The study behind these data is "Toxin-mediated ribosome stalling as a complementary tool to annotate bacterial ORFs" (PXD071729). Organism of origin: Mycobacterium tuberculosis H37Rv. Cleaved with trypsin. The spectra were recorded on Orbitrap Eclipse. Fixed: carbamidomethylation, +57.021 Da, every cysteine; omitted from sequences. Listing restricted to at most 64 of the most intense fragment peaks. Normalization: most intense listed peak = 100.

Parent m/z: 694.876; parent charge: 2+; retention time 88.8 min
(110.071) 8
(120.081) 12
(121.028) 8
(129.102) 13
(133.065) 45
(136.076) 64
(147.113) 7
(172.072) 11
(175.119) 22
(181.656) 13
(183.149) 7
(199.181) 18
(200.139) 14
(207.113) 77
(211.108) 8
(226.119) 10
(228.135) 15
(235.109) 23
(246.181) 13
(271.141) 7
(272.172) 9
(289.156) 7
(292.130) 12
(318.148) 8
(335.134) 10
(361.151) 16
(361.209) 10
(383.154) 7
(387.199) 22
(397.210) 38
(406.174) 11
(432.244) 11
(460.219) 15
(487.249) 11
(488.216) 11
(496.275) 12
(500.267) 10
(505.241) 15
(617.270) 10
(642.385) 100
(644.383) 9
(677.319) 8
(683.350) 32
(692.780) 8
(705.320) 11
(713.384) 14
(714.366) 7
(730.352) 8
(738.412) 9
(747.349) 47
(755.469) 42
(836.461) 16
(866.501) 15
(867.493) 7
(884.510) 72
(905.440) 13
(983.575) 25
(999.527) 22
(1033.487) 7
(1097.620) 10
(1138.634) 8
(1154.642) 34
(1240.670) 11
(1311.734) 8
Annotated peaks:
- 147.113: y1 +K
- 246.181: y2 +V
- 361.209: y3 +D
- 432.244: y4 +A
- 642.385: y6 +PL
- 755.469: y7 +L
- 884.510: y8 +E
- 983.575: y9 +V
- 1097.620: y10 +N
- 1154.642: y11 +G
- 235.109: b2 +AY
- 292.130: b3 +G
- 406.174: b4 +N
- 505.241: b5 +V
- 129.102: y1-H2O
- 866.501: y8-H2O
- 867.493: y8-NH3
- 488.216: b5-NH3
- 730.352: b7-NH3
- 207.113: a2
- 172.072: int(GN)
- 271.141: int(GNV)
- 335.134: int(YGN)
- 397.210: int(PLAD)
- 496.275: int(PLADV)
- 136.076: Imm-Y
Best candidate: AYGNVELPLADVK - almost certain
Molecular formula: C63H101N15O20
Calculated monoisotopic mass: 1387.7347 Da
Matched intensity: 56%
Cleavages seen: 10 of 12
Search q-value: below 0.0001
Protein match: Probable diacyglycerol O-acyltransferase Tgs4 (tgs4, P9WKC3)
Residues: 247-259
Organism: Mycobacterium tuberculosis
Neutral mass: 1387.737 Da